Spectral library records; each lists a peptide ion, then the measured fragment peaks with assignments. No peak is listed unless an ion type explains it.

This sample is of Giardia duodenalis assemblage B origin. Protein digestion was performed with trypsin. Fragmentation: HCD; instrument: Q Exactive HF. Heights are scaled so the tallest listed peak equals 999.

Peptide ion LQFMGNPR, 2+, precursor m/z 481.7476
70.066 / 110 [imm. P];
84.045 / 48 [imm. Q-NH3];
86.097 / 999 [imm. L/I];
101.071 / 30 [imm. Q];
104.053 / 85 [imm. M];
120.081 / 310 [imm. F];
175.119 / 64 [y1];
214.155 / 33 [a2];
225.123 / 107 [b2-NH3];
242.150 / 276 [b2];
255.145 / 69 [y2-NH3];
272.171 / 46 [y2];
443.234 / 138 [y4];
574.277 / 139 [y5];
721.345 / 494 [y6];
832.373 / 52 [y7-NH3]
Assignment confidence: 99%

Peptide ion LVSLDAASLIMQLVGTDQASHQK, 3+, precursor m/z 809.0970
173.129 / 165 [internal-SL-CO];
185.165 / 999 [a2];
187.108 / 68 [internal-VS];
201.123 / 115 [internal-SL];
213.160 / 476 [b2];
260.107 / 74 [internal-MQ];
275.170 / 67 [y2];
282.182 / 191 [b3-H2O];
300.192 / 160 [b3];
316.151 / 111 [internal-SLD];
373.192 / 68 [internal-IMQ];
387.188 / 60 [internal-SLDA];
412.226 / 131 [y3];
499.263 / 104 [y4];
681.326 / 57 [y6-NH3];
698.356 / 59 [y6];
813.380 / 77 [y7];
914.436 / 102 [y8];
971.456 / 608 [y9];
1070.521 / 378 [y10];
1107.064 / 103 [y21(2+)];
1183.602 / 241 [y11];
1294.628 / 93 [y12-NH3];
1311.657 / 91 [y12];
1442.700 / 285 [y13];
1555.787 / 142 [y14]
Assignment confidence: 99%

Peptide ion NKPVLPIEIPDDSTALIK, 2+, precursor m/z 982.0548
147.113 / 74 [y1];
169.133 / 122 [internal-PV-CO];
197.128 / 360 [internal-PV];
211.144 / 59 [internal-LP];
225.134 / 58 [b2-H2O];
226.118 / 237 [b2-NH3];
243.145 / 147 [b2];
310.212 / 330 [internal-PVL];
340.188 / 102 [internal-PIE];
422.240 / 63 [b4-NH3];
438.307 / 67 [internal-KPVL];
453.270 / 128 [internal-LPIE];
535.326 / 147 [b5-NH3];
552.349 / 265 [b5];
632.394 / 86 [y6];
649.395 / 62 [b6];
706.390 / 76 [y13(2+)];
762.482 / 84 [b7];
762.927 / 75 [y14(2+)];
860.984 / 73 [y16(2+)];
959.505 / 439 [y9];
1004.613 / 77 [b9];
1072.589 / 122 [y10];
1201.626 / 91 [y11];
1411.764 / 999 [y13];
1524.857 / 113 [y14];
1720.962 / 193 [y16]
Assignment confidence: 99%

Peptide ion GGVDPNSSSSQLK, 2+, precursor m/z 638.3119
101.072 / 74 [imm. Q];
129.102 / 267 [y1-H2O];
130.086 / 106 [y1-NH3];
147.113 / 191 [y1];
186.123 / 81 [a3];
212.103 / 146 [internal-PN];
214.119 / 424 [b3];
215.102 / 246 [internal-VD];
260.197 / 57 [y2];
272.125 / 62 [internal-GVD];
299.134 / 52 [internal-PNS];
329.146 / 333 [b4];
465.238 / 86 [y9-H2O(2+)];
465.733 / 186 [y9-NH3(2+)];
474.243 / 819 [y9(2+)];
475.287 / 58 [y4];
523.247 / 74 [y10-NH3(2+)];
531.758 / 152 [y10(2+)];
562.318 / 114 [y5];
629.799 / 112 [precursor-NH3(2+)];
649.351 / 158 [y6];
736.384 / 260 [y7];
850.427 / 198 [y8];
930.462 / 80 [y9-NH3];
947.480 / 999 [y9];
1062.504 / 199 [y10]
Assignment confidence: 99%